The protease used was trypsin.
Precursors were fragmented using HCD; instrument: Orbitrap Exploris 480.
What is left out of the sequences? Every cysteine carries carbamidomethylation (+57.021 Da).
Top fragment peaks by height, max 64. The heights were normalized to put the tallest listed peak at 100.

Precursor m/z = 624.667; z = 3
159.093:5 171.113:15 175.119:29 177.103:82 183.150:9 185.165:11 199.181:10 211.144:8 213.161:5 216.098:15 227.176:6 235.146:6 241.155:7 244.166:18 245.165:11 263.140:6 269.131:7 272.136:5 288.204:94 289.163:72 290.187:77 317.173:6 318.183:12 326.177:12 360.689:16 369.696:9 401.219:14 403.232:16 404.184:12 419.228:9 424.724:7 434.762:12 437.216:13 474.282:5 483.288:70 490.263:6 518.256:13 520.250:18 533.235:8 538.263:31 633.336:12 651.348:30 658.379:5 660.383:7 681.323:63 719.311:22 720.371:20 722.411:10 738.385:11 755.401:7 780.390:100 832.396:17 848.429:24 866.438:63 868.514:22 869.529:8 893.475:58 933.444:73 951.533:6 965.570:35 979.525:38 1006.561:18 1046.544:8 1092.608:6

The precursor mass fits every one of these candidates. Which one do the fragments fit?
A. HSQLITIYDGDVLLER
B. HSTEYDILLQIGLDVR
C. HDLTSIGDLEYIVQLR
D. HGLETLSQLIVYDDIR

D, HGLETLSQLIVYDDIR.

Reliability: secure
Fragment annotation:
171.113 int(GL)
175.119 y1
185.165 int(IV-CO)
199.181 int(LI-CO)
213.161 int(IV)
216.098 int(SQ)
227.176 int(LI)
235.146 int(VY-CO)
263.140 int(VY)
288.204 y2
317.173 b6-H2O²⁺
326.177 b6²⁺
360.689 b7-H2O²⁺
369.696 b7²⁺
403.232 y3
437.216 b4
490.263 b9²⁺
518.256 y4
520.250 b5-H2O
538.263 b5
633.336 b6-H2O
651.348 b6
681.323 y5
720.371 b7-H2O
738.385 b7
780.390 y6
848.429 b8-H2O
866.438 b8
893.475 y7
951.533 a9
979.525 b9
1006.561 y8
1092.608 b10